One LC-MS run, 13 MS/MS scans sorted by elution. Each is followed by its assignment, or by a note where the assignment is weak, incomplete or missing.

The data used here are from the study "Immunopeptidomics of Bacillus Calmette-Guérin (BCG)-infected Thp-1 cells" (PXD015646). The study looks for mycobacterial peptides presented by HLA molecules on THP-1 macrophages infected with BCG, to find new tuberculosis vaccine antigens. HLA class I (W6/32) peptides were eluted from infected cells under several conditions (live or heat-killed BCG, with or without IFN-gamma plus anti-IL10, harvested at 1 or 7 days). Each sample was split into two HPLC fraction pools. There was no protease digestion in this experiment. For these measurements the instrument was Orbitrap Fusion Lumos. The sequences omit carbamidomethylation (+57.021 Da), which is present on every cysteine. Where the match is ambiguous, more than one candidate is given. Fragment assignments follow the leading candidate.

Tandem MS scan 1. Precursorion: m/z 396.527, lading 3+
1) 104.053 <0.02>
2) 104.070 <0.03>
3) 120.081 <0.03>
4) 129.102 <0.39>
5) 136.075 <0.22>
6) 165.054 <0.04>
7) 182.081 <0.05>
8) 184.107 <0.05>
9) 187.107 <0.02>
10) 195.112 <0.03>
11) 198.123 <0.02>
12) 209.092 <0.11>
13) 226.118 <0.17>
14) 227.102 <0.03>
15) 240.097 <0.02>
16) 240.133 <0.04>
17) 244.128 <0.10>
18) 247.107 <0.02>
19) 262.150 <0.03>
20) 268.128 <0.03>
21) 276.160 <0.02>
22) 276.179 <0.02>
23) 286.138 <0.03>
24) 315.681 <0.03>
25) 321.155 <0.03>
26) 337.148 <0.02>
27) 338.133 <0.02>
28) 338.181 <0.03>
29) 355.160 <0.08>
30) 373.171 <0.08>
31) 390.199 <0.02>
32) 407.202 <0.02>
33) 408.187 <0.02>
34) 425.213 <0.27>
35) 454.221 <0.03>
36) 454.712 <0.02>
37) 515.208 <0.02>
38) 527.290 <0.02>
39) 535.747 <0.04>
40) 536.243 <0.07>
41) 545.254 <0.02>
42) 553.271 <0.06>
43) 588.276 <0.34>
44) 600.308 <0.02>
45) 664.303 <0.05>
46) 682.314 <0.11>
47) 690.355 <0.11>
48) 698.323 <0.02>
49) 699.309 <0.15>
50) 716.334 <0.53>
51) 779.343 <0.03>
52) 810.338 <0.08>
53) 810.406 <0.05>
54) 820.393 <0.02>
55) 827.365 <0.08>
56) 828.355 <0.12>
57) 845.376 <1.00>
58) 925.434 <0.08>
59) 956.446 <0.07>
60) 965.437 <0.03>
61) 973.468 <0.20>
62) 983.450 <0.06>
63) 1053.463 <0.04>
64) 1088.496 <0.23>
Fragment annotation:
136.075 → imm. Y
182.081 → y1
187.107 → a2
244.128 → int DK
321.155 → y2-NH3
338.181 → y2
355.160 → int DKE-H2O
373.171 → int DKE
407.202 → y3-H2O
408.187 → y3-NH3
425.213 → y3
535.747 → y8-H2O 2+
536.243 → y8-NH3 2+
588.276 → y4
698.323 → y5-H2O
699.309 → y5-NH3
716.334 → y5
827.365 → y6-H2O
828.355 → y6-NH3
845.376 → y6
956.446 → y7-NH3
973.468 → y7
1088.496 → y8
Leading candidate: VDKEQYSRY (secure)
Elemental formula: C52H78N14O18
Calculated monoisotopic mass: 1186.5619 Da
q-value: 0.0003
Neutral mass: 1186.559 Da
Residues the ladder does not order: none

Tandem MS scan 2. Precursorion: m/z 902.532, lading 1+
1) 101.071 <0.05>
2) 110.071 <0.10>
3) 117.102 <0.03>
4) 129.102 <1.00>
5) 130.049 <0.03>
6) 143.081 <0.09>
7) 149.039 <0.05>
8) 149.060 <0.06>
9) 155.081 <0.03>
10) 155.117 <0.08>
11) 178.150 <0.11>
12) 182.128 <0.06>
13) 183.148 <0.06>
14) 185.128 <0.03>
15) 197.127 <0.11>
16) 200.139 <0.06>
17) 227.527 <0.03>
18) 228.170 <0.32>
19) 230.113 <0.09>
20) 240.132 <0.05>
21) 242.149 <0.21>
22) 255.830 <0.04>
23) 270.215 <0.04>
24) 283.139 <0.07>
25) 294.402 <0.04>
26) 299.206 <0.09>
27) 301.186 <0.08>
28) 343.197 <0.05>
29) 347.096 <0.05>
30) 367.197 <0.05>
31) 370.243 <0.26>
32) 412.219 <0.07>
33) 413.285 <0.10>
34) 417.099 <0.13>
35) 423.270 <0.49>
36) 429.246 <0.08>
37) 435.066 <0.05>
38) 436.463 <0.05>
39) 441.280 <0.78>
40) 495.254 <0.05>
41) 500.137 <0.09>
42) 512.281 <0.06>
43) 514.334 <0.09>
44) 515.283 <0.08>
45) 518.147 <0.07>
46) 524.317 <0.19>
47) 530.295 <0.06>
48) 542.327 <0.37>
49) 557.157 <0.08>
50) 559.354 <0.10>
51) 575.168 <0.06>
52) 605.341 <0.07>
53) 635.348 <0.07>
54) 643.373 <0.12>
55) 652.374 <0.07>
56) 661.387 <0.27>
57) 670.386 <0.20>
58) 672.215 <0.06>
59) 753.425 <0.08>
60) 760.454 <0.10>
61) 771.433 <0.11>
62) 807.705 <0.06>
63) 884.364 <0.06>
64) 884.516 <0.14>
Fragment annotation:
101.071 → imm. Q
143.081 → b2
200.139 → int KA
228.170 → int VK
230.113 → int TQ
242.149 → b3
299.206 → int AVK
301.186 → int KAT
343.197 → y3-H2O
370.243 → b4
413.285 → a5
423.270 → b5-H2O
429.246 → int KATQ
441.280 → b5
514.334 → a6
515.283 → y5-H2O
524.317 → b6-H2O
542.327 → b6
643.373 → y6-H2O
652.374 → b7-H2O
661.387 → y6
670.386 → b7
753.425 → b8-H2O
760.454 → y7
771.433 → b8
884.516 → p-H2O
Leading candidate: AAVKATQTL (secure)
Elemental formula: C39H71N11O13
Calculated monoisotopic mass: 901.5233 Da
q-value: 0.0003
Neutral mass: 901.525 Da
Residues the ladder does not order: none

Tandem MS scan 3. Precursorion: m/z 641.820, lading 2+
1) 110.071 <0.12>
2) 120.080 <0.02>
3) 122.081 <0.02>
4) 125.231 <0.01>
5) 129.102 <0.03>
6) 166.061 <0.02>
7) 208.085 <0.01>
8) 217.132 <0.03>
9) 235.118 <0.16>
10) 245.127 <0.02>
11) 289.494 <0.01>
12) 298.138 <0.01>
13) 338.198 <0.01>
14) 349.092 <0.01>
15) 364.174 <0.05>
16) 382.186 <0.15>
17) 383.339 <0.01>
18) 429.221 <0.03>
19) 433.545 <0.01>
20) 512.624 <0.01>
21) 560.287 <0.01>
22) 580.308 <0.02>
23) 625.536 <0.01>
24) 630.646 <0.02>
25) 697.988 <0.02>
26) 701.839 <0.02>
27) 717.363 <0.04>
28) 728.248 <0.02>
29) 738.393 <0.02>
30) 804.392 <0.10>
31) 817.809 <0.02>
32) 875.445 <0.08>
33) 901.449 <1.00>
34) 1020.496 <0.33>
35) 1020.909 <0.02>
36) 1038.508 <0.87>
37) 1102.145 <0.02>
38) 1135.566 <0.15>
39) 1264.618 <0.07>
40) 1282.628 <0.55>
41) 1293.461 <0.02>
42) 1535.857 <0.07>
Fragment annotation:
110.071 → imm. H
120.080 → imm. F
217.132 → a2
235.118 → int PH
245.127 → b2
364.174 → b3-H2O
382.186 → b3
580.308 → y4
717.363 → y5
804.392 → y6
901.449 → y7
1020.496 → y8-H2O
1038.508 → y8
1135.566 → y9
1282.628 → p
Leading candidate: FPHPSHIERY (secure)
Elemental formula: C60H83N17O15
Calculated monoisotopic mass: 1281.6255 Da
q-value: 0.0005
Neutral mass: 1281.625 Da
Residues the ladder does not order: I7-Y10

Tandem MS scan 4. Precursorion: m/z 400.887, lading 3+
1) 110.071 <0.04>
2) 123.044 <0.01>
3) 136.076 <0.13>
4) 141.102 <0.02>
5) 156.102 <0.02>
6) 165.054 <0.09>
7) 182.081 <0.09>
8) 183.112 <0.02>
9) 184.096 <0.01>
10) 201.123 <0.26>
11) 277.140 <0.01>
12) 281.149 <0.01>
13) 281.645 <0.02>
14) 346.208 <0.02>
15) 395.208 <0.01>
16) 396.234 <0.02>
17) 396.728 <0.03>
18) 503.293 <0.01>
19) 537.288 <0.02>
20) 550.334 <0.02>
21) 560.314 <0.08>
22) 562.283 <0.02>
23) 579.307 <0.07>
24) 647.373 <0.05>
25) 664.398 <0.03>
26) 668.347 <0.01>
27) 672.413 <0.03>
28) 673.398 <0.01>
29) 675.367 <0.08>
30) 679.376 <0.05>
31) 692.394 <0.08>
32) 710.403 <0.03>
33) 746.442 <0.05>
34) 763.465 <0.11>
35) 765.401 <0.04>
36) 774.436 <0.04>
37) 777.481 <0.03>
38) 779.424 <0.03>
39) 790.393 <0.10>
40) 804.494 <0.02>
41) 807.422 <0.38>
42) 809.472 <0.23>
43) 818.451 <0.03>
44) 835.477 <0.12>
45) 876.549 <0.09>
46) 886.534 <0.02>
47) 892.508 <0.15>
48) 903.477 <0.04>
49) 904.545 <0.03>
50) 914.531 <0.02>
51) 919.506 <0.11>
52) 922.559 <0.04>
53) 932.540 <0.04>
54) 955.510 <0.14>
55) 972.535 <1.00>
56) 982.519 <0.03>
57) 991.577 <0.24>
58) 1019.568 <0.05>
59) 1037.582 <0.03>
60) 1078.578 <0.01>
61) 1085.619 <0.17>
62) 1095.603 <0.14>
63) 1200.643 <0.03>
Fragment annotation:
110.071 → imm. H
136.076 → imm. Y
182.081 → y1
201.123 → a2
281.149 → y2
395.208 → p-NH3 3+
550.334 → y4
579.307 → int HRER
679.376 → y5
779.424 → a6
790.393 → b6-NH3
807.422 → b6
818.451 → y6-NH3
835.477 → y6
903.477 → b7-NH3
955.510 → y7-NH3
972.535 → y7
991.577 → a8
1019.568 → b8
1085.619 → y8
1200.643 → p
Leading candidate: DLHRERIVY (secure)
Elemental formula: C53H85N17O15
Calculated monoisotopic mass: 1199.6411 Da
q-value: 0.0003
Neutral mass: 1199.639 Da
Residues the ladder does not order: none

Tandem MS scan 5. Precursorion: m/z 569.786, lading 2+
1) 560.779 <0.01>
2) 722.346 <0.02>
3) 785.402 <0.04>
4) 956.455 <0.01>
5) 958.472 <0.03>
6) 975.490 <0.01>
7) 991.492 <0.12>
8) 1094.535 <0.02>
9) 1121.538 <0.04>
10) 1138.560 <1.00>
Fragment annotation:
560.779 → p-H2O 2+
722.346 → y6
785.402 → b6
956.455 → b8-NH3
958.472 → y8-NH3
975.490 → y8
1138.560 → p
Leading candidate: YPRPRDTSF (probable)
Elemental formula: C51H75N15O15
Calculated monoisotopic mass: 1137.5567 Da
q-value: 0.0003
Neutral mass: 1137.557 Da
Residues the ladder does not order: P2-R3, P4-D6, T7-F9

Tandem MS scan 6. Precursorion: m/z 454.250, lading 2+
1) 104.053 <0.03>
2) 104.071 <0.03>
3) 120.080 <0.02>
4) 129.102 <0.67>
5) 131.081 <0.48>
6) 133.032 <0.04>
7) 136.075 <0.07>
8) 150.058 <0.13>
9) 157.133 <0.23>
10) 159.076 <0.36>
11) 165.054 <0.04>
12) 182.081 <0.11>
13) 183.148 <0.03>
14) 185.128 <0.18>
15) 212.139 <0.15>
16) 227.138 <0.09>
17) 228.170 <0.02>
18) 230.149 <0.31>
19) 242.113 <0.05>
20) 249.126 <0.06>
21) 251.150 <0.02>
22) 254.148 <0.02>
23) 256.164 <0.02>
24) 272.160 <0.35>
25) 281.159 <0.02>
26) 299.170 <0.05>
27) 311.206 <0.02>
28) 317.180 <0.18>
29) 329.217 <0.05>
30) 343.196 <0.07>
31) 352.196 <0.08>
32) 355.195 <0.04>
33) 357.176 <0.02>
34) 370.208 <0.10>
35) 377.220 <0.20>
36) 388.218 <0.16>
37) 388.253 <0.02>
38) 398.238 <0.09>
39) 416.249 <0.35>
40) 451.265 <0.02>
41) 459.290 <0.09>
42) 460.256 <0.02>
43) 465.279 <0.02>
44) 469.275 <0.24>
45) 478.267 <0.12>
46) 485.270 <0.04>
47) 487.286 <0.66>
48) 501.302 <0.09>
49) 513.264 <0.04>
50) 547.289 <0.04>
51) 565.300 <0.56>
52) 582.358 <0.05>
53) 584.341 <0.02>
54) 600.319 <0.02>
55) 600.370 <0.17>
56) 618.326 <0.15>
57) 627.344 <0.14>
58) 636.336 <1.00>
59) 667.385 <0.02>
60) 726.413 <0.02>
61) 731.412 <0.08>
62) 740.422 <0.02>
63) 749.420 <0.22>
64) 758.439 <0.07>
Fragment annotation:
104.053 → imm. M
131.081 → a2
150.058 → y1
157.133 → int AI-CO
159.076 → b2
185.128 → int AI
212.139 → int TK-H2O
228.170 → int KV
230.149 → int TK
249.126 → y2
254.148 → b3-H2O
256.164 → int AIA
272.160 → b3
299.170 → int STK-H2O
311.206 → int TKV-H2O
317.180 → int STK
329.217 → int TKV
343.196 → b4
377.220 → y3
388.218 → int ASTK
416.249 → int STKV
460.256 → y4-H2O
478.267 → y4
513.264 → b6-H2O
547.289 → y5-H2O
565.300 → y5
618.326 → y6-H2O
636.336 → y6
731.412 → y7-H2O
740.422 → b8-H2O
749.420 → y7
758.439 → b8
Leading candidate: SAIASTKVM (secure)
Elemental formula: C38H70N10O13S
Calculated monoisotopic mass: 906.4845 Da
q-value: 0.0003
Neutral mass: 906.485 Da
Residues the ladder does not order: S1-A2

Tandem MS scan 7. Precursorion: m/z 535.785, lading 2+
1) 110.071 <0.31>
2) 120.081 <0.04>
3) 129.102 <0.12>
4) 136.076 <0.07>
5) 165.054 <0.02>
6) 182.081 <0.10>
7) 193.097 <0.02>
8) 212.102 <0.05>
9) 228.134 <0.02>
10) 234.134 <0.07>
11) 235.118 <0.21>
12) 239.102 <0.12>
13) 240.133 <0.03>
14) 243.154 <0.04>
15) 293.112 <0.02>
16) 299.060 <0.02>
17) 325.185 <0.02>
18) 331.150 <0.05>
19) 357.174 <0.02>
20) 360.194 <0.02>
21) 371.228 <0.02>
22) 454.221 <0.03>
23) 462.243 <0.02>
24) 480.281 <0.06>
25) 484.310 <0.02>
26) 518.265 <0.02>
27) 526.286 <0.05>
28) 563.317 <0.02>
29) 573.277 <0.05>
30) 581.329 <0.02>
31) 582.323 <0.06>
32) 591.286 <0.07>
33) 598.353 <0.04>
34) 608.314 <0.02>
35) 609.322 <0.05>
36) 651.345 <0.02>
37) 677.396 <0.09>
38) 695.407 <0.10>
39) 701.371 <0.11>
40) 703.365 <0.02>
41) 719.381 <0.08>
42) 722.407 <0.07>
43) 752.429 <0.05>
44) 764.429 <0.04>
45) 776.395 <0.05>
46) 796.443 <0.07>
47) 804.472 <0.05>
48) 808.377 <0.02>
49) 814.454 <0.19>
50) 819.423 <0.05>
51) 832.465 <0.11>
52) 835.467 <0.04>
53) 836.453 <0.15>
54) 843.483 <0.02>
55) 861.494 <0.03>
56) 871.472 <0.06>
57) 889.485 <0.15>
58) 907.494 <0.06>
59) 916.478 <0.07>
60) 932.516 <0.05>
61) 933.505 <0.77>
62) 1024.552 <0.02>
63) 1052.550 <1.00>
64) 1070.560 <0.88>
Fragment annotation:
110.071 → imm. H
136.076 → imm. Y
182.081 → y1
212.102 → int PN
228.134 → int NL
235.118 → b2
239.102 → y2
325.185 → int PNL
331.150 → b3-H2O
357.174 → int NLE
360.194 → b6 2+
371.228 → int LEK
462.243 → b4
480.281 → y4
484.310 → int LEKL
573.277 → b5-H2O
582.323 → int PNLEK
591.286 → b5
609.322 → y5
695.407 → int PNLEKL
701.371 → b6-H2O
719.381 → b6
722.407 → y6
804.472 → a7
814.454 → b7-H2O
819.423 → y7-NH3
832.465 → b7
836.453 → y7
861.494 → a8
871.472 → b8-H2O
889.485 → b8
916.478 → y8-NH3
933.505 → y8
1070.560 → p
Leading candidate: HPNLEKLGY (secure)
Elemental formula: C49H75N13O14
Calculated monoisotopic mass: 1069.5556 Da
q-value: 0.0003
Neutral mass: 1069.555 Da
Residues the ladder does not order: none
Probable co-eluting peptide: HPAIALREY [z=2] - y5 651.345, y6 764.429, y7 835.467, y8 932.516

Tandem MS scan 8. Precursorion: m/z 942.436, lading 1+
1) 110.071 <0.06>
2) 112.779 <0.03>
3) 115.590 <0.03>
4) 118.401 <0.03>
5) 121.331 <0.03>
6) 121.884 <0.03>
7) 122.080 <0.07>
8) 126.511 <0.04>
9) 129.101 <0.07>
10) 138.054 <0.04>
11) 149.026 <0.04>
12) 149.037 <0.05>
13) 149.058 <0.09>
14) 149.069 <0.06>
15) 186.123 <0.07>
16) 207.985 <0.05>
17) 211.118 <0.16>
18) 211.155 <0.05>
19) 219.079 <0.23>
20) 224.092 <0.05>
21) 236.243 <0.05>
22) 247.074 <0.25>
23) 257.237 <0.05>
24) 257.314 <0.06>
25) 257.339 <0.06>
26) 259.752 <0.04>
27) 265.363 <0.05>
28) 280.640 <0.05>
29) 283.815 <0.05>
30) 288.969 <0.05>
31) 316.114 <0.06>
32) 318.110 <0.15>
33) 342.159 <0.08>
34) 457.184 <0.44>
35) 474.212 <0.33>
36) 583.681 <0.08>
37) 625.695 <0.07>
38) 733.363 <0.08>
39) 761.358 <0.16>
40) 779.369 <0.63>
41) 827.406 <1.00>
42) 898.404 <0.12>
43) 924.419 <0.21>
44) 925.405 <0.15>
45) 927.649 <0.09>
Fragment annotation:
219.079 → a2
247.074 → b2
318.110 → b3
457.184 → b4-NH3
474.212 → b4
733.363 → a7
761.358 → b7
827.406 → y7
924.419 → p-H2O
925.405 → p-NH3
Leading candidate: DMARVSTY (secure)
Elemental formula: C39H63N11O14S
Calculated monoisotopic mass: 941.4277 Da
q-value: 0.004
Neutral mass: 941.429 Da
Residues the ladder does not order: V5-T7

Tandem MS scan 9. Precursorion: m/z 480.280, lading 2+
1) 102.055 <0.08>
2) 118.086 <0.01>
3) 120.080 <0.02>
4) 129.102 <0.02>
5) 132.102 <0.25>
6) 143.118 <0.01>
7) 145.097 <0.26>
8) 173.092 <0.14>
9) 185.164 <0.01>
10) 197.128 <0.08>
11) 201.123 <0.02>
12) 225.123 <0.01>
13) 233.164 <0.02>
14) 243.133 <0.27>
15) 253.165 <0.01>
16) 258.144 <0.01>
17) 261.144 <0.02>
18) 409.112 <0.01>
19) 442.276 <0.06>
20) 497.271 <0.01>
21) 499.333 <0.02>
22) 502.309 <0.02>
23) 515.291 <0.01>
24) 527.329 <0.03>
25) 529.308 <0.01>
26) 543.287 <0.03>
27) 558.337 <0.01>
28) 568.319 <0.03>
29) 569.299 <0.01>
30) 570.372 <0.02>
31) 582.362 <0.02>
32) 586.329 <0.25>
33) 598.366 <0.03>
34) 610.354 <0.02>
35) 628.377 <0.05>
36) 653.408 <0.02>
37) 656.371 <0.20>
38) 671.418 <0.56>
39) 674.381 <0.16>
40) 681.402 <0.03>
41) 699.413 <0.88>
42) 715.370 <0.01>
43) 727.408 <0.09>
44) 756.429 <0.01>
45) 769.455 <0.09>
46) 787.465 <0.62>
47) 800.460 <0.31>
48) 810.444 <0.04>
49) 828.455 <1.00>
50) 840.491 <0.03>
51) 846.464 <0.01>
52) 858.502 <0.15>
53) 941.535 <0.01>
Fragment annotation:
102.055 → imm. E
132.102 → y1
145.097 → a2
173.092 → b2
243.133 → y2-H2O
258.144 → int SGL
261.144 → y2
442.276 → b4
529.308 → b5
558.337 → a6
568.319 → b6-H2O
569.299 → b6-NH3
586.329 → b6
656.371 → y6-H2O
671.418 → a7
674.381 → y6
681.402 → b7-H2O
699.413 → b7
769.455 → y7-H2O
787.465 → y7
800.460 → a8
810.444 → b8-H2O
828.455 → b8
840.491 → y8-H2O
858.502 → y8
Leading candidate: TAIRSGLEL (secure)
Elemental formula: C41H74N12O14
Calculated monoisotopic mass: 958.5447 Da
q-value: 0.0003
Neutral mass: 958.545 Da
Residues the ladder does not order: none

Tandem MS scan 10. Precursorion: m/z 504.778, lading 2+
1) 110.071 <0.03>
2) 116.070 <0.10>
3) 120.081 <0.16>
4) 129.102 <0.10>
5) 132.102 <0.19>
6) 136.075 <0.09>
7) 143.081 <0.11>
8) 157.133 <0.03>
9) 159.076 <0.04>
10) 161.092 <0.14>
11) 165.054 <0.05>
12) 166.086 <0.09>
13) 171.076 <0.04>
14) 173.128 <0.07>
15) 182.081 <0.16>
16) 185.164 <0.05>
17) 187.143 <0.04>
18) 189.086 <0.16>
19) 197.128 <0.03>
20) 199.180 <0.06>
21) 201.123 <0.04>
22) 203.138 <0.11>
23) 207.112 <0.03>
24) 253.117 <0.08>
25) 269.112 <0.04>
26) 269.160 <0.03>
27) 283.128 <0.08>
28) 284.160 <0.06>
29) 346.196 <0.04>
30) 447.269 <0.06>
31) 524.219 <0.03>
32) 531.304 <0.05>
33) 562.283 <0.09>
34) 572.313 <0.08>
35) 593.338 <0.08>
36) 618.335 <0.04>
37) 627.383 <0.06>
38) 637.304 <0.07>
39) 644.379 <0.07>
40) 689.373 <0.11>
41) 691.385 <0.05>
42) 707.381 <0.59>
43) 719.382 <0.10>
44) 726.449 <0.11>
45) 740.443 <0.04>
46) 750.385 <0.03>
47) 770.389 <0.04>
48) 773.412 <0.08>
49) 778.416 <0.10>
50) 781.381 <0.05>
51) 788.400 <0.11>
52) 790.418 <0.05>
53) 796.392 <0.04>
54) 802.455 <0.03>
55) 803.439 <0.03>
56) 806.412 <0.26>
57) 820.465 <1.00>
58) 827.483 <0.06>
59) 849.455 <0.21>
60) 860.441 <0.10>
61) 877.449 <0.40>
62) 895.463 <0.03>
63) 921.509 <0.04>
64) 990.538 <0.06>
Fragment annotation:
120.081 → imm. F
132.102 → y1
159.076 → int SA
161.092 → a2
171.076 → b2-H2O
189.086 → b2
203.138 → y2
284.160 → b3-H2O
531.304 → int LNRF
572.313 → b5
593.338 → y5
689.373 → y6-H2O
691.385 → a6
707.381 → y6
719.382 → b6
778.416 → a7
788.400 → b7-H2O
802.455 → y7-H2O
803.439 → y7-NH3
806.412 → b7
820.465 → y7
849.455 → a8
877.449 → b8
921.509 → y8
Leading candidate: STLNRFSAL (secure)
Elemental formula: C44H73N13O14
Calculated monoisotopic mass: 1007.5400 Da
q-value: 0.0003
Neutral mass: 1007.541 Da
Residues the ladder does not order: none

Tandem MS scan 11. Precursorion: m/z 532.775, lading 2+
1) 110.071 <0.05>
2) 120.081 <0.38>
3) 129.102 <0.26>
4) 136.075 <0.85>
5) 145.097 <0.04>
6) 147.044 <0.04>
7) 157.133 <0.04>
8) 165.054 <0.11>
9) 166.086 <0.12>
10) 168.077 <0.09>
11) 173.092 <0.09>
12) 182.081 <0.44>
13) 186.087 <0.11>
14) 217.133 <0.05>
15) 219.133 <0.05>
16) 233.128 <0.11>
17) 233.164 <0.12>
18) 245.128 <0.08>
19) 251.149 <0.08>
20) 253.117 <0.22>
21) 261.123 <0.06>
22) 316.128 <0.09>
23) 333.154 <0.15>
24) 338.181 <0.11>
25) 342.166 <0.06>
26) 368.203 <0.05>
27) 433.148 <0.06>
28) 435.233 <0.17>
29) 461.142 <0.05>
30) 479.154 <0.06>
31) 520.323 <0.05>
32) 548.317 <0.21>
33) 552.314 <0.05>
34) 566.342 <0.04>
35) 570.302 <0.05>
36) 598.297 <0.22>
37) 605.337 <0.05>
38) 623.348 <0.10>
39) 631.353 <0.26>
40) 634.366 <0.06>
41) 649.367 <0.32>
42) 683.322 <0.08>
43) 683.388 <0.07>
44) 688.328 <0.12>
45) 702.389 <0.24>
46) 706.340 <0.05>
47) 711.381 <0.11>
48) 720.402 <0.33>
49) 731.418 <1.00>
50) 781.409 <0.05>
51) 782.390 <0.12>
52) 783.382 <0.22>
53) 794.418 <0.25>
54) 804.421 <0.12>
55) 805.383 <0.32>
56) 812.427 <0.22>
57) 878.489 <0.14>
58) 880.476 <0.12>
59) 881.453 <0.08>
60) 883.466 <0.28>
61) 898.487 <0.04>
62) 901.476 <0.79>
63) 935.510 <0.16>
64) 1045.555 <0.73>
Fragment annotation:
110.071 → imm. H
136.075 → imm. Y
182.081 → y1
233.128 → a2
253.117 → y2
261.123 → b2
338.181 → int SIH
435.233 → int PSIH
548.317 → int PSIHI
570.302 → a5
598.297 → b5
649.367 → int PSIHIT
683.388 → a6
711.381 → b6
794.418 → b7-H2O
804.421 → y7
812.427 → b7
883.466 → b8
901.476 → y8
Leading candidate: YPSIHITAY (secure)
Elemental formula: C51H73N11O14
Calculated monoisotopic mass: 1063.5338 Da
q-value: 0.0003
Neutral mass: 1063.535 Da
Residues the ladder does not order: S3-H5
Probable co-eluting peptide: QGFPNRVVF [z=2] - y1 166.086, b2 186.087, b3 333.154, y4 520.323, y5 634.366, y6 731.418, y7 878.489, b8 898.487, y8 935.510

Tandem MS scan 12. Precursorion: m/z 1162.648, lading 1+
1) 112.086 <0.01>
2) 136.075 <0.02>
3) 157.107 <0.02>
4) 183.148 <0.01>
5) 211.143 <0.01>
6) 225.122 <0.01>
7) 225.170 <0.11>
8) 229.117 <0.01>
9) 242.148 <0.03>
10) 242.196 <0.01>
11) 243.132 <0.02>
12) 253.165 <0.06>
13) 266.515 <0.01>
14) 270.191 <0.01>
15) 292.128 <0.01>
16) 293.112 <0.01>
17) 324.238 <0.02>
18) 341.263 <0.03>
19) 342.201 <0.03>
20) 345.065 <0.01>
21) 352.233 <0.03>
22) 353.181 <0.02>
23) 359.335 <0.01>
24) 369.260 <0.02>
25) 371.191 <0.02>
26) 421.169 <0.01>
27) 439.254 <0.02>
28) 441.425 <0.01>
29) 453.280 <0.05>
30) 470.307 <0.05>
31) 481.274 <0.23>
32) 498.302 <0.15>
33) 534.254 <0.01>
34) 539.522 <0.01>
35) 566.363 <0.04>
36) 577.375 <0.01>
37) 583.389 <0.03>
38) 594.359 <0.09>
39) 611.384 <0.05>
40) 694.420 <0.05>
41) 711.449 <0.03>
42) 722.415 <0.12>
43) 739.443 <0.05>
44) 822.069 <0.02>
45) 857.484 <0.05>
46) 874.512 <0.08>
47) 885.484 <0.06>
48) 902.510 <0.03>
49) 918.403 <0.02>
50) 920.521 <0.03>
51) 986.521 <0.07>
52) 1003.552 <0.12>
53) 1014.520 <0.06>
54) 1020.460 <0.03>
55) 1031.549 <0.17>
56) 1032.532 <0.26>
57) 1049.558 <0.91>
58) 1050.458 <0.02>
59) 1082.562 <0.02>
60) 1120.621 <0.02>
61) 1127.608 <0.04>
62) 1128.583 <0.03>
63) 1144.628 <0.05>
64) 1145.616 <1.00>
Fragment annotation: nothing assigned
Leading candidate: unidentified
Neutral mass: 1161.641 Da

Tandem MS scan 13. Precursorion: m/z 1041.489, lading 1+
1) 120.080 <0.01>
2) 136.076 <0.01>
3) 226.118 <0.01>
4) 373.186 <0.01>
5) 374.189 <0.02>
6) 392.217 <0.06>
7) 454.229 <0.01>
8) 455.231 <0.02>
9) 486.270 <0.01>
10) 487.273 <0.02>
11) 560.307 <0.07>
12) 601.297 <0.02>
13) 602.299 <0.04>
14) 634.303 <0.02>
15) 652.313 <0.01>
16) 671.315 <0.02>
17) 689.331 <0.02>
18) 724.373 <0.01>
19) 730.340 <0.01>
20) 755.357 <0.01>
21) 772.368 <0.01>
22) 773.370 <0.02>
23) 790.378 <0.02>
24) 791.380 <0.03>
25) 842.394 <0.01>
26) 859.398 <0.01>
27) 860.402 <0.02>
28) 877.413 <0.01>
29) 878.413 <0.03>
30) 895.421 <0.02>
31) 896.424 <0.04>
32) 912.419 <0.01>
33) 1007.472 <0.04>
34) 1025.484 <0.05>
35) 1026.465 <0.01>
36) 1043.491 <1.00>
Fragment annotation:
120.080 → imm. F
373.186 → b3
486.270 → b4
601.297 → b5
671.315 → b6-NH3
859.398 → b8-NH3
Leading candidate: FPQLDSTSF (probable)
Elemental formula: C48H68N10O16
Calculated monoisotopic mass: 1040.4815 Da
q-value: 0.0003
Neutral mass: 1040.482 Da
Residues the ladder does not order: F1-Q3, S6-F9